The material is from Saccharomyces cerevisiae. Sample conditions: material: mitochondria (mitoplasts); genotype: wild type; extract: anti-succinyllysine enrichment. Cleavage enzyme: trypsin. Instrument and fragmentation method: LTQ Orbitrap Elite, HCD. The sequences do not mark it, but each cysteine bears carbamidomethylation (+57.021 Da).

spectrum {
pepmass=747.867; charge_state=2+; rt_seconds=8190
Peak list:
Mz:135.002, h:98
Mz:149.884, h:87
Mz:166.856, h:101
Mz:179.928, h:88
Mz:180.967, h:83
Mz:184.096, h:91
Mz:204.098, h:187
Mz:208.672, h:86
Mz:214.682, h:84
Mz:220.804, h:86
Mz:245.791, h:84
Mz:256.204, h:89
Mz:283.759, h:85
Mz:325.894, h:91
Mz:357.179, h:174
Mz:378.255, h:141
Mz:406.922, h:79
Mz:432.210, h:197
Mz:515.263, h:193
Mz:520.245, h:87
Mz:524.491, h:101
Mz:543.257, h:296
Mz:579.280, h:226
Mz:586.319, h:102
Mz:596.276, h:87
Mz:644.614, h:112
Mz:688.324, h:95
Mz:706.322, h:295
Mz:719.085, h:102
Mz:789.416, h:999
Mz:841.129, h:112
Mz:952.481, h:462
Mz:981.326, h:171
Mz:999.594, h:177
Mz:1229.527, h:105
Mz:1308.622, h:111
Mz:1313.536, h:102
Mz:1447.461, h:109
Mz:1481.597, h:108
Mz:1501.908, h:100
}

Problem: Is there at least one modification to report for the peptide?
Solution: Yes, this peptide has succinylation on K10.

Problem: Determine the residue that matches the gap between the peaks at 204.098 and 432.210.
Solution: Subtraction gives 228.112, which matches the residue mass of lysine (K) with succinylation (228.111).

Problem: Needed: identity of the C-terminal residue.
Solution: Alanine, symbol A.

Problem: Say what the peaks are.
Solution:
204.10 → y2
432.21 → y3
579.28 → y4
789.42 → y6
952.48 → y7
357.18 → b4
543.26 → b5
706.32 → b6
515.26 → a5

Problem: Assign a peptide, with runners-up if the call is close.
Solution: GALDWYPIFK(succ)NA (prob. 0.90)